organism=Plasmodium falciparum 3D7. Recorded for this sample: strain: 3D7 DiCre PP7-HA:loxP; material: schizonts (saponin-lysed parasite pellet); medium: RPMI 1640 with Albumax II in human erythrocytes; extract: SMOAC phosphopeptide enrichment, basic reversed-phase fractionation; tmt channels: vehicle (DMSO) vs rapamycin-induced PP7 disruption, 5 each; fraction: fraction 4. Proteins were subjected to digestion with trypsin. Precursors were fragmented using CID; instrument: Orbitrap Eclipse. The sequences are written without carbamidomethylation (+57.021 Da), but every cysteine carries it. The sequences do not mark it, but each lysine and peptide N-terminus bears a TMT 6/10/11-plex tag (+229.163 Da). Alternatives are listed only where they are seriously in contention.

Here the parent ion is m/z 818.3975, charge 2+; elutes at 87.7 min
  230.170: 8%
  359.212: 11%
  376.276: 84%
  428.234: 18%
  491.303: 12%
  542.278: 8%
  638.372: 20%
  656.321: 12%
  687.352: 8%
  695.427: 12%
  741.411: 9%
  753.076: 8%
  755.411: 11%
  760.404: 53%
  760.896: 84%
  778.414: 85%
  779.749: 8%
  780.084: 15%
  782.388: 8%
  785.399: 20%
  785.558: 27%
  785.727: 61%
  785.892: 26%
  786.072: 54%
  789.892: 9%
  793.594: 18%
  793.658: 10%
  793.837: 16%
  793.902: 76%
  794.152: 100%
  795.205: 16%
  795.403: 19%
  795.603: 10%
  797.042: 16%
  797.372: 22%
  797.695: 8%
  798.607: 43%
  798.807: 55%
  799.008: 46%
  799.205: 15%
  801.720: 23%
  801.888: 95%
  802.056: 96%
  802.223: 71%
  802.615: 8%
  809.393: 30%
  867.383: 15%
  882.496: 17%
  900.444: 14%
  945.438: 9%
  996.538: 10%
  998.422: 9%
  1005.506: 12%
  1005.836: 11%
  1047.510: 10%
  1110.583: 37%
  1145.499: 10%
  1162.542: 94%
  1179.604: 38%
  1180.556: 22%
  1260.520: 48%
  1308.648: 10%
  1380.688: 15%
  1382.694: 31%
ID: ES(+79.97)NNIMFDK [0.99]
Explained intensity: 27%
Bonds covered: 8 of 8
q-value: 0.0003
From protein: YL1 nuclear protein, putative (PF3D7_1464000, Q8IKJ7)
Residues: 19-27
Organism: Plasmodium falciparum
Measured neutral mass: 1634.780 Da
Annotated peaks:
cleaved tag 230.170
b1 359.212
y1 376.276
b2-98 428.234
y2 491.303
b3-98 542.278
y3 638.372
b4-98 656.321
precursor-18^2+ 809.393
b5 867.383
y5 882.496
b6-98 900.444
y6 996.538
b6 998.422
b7-98 1047.510
y7 1110.583
b7 1145.499
b8-98 1162.542
y8-98 1179.604
b8 1260.520